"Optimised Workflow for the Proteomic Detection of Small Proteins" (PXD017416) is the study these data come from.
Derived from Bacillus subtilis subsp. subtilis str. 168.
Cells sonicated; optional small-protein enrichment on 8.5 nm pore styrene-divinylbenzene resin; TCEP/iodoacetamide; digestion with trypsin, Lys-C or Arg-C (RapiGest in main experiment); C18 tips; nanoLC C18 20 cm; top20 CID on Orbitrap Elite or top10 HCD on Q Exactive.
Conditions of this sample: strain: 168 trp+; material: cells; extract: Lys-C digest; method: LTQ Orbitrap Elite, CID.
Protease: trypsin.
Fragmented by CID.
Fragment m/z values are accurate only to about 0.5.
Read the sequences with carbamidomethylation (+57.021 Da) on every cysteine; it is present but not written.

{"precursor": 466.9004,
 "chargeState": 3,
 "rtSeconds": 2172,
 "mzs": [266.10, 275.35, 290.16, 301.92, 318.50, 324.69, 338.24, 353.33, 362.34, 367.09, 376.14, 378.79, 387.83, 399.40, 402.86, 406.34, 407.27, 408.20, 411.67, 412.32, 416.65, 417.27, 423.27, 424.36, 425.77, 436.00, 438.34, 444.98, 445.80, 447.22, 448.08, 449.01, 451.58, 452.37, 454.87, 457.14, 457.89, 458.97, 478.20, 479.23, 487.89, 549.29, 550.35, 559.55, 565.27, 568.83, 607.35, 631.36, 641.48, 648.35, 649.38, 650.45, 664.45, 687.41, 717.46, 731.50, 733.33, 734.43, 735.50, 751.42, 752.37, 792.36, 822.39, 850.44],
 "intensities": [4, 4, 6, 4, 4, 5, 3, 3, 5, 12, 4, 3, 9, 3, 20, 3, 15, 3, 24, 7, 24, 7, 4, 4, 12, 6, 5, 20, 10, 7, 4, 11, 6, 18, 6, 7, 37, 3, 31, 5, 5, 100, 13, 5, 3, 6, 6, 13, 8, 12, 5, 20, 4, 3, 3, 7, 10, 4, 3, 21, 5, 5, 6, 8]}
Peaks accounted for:
y3	407.27
y4	478.20
y5	549.29
y6	648.35
y8	792.36
y11++	568.83
y12++	650.45
b5	607.35
b7	751.42
b8	850.44
b8++	425.77
y6-NH3	631.36
y8-H2O++	387.83
y12-H2O++	641.48
b7-H2O	733.33
b8-H2O++	416.65
b9-H2O++	452.37
y3 M+1	408.20
y4 M+1	479.23
y5 M+1	550.35
y6 M+1	649.38
b7-H2O M+1	734.43
b7 M+1	752.37
Best candidate: VYRGMGSVAAMEK
Confidence: very strong
Lower-ranked matches: -
Share of listed intensity explained: 55% | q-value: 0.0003 | Source protein: Inosine-5'-monophosphate dehydrogenase (guaB, P21879) | Residues: 387-399 | Order not shown by the fragments: R3-M5, G6-S7, M11-K13